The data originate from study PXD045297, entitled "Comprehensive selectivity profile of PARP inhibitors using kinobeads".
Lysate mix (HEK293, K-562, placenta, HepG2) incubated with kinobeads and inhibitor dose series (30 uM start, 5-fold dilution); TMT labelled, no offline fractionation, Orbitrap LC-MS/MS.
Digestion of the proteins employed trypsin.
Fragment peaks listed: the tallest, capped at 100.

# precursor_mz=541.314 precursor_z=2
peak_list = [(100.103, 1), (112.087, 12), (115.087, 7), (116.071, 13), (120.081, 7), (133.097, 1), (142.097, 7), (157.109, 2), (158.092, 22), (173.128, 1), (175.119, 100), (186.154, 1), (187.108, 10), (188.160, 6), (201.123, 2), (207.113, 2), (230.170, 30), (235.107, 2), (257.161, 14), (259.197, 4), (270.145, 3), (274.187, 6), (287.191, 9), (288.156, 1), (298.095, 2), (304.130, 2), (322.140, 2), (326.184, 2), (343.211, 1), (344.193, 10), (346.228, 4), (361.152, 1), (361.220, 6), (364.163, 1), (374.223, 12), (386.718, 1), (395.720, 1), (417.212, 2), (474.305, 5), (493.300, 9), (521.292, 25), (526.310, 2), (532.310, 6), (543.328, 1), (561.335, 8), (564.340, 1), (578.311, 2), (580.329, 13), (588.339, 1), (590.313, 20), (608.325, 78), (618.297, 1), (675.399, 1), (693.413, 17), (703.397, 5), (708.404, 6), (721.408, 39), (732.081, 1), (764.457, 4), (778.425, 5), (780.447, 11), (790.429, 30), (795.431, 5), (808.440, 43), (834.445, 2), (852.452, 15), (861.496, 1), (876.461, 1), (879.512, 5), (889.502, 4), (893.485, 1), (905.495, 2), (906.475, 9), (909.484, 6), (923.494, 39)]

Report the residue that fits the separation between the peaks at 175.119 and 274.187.
Measured gap 99.068 versus residue mass 99.068: a match to valine (V).

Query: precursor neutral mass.
1080.613 Da, obtained as 2 × (m/z − 1.00728).

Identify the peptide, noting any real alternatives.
{"[TMT6plex]-GSFSLSVR": "firm"}

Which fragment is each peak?
mz,ion
175.119,y1
608.325,b4
808.440,b6
721.408,b5
230.170,tag ion
790.429,b6-H2O
521.292,b3
158.092,y1-NH3
590.313,b4-H2O
693.413,a5
257.161,y2-NH3
580.329,a4
374.223,b2
112.087,imm R-NH3
780.447,a6
187.108,int(SV)
344.193,y3-NH3
493.300,a3
287.191,b1
561.335,y5
120.081,imm F
361.220,y3
274.187,y2
708.404,y6
532.310,precursor-H2O²⁺
474.305,y4
703.397,b5-H2O
795.431,y7
889.502,b7-H2O
346.228,a2
259.197,a1
270.145,int(SLS-H2O)
157.109,y1-H2O
235.107,int(SF)
201.123,int(SL)
304.130,int(SFS-H2O)
207.113,int(SF-CO)
322.140,int(SFS)
343.211,y3-H2O
288.156,int(SLS)
173.128,int(SL-CO)
543.328,y5-H2O

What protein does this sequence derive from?
Tyrosine-protein kinase Lck (LCK, P06239), residues 161 to 168 (not unique: other genes encoding it, 1).

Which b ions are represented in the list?
b1, b2, b3, b4, b5 and b6.

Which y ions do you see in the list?
y1, y2, y3, y4, y5, y6 and y7.

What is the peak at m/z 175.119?
m/z 175.119 is y1: the last residue (R), charge 1+.